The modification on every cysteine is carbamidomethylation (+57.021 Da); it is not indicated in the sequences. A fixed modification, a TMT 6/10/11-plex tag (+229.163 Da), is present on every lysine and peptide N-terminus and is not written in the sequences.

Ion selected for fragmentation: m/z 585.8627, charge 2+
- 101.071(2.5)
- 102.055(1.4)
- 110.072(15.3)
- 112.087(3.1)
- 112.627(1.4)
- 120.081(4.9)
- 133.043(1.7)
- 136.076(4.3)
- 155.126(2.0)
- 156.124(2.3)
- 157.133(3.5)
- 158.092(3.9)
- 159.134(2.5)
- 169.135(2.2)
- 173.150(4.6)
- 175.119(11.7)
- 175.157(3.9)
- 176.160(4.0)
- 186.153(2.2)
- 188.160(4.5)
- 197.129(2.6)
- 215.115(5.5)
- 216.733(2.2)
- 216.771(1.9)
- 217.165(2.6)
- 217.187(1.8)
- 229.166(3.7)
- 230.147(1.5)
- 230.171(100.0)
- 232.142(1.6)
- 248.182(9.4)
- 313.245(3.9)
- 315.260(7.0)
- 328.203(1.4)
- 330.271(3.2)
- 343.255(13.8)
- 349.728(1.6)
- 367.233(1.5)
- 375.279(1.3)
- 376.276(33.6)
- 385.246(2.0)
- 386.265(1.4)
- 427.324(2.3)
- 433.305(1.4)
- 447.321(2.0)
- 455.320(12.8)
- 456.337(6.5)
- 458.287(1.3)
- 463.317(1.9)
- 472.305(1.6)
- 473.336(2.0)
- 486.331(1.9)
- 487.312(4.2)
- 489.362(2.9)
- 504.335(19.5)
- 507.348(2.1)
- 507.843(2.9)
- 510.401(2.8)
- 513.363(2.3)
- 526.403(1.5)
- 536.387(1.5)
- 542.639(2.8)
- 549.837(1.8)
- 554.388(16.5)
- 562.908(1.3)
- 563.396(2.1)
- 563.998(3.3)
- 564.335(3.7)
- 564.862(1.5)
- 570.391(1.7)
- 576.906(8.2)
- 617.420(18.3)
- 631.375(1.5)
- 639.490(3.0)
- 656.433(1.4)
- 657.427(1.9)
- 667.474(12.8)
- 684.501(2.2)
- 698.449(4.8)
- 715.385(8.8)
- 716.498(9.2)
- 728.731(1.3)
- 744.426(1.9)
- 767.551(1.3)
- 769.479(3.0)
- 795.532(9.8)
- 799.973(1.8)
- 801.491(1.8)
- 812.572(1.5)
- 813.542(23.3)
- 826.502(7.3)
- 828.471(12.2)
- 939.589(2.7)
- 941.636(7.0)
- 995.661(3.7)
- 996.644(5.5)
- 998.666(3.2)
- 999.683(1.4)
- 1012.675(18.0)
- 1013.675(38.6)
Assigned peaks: y1 175.119, y2 232.142, y8 715.385, y9 828.471, b1 343.255, b2 456.337, b3 513.363, b4 570.391, b5 698.449, b6 769.479, b7 826.502, b8 939.589, y1-NH3 158.092, y2-NH3 215.115, y3-NH3 328.203, a1 315.260, imm(Q) 101.071, imm(R-NH3) 112.087, whole tag 230.171
Shortlist:
* LLGGQAGLGR (prob. 0.99)
Molecular formula: C48[13C]4H92N15[15N]O14
Theoretical neutral mass: 1169.7083 Da
Share of listed intensity explained: 33%
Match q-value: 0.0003
Neutral mass: 1169.711 Da
Residues the ladder does not order: none

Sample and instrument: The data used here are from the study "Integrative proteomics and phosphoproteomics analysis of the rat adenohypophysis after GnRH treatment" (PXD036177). Source species: Rattus norvegicus. Recorded for this sample: material: adenohypophysis; multiplexed conditions: negative control and GnRH (gonadorelin) treated. The digesting enzyme was trypsin. Fragmentation by HCD; spectra measured on Q Exactive HF.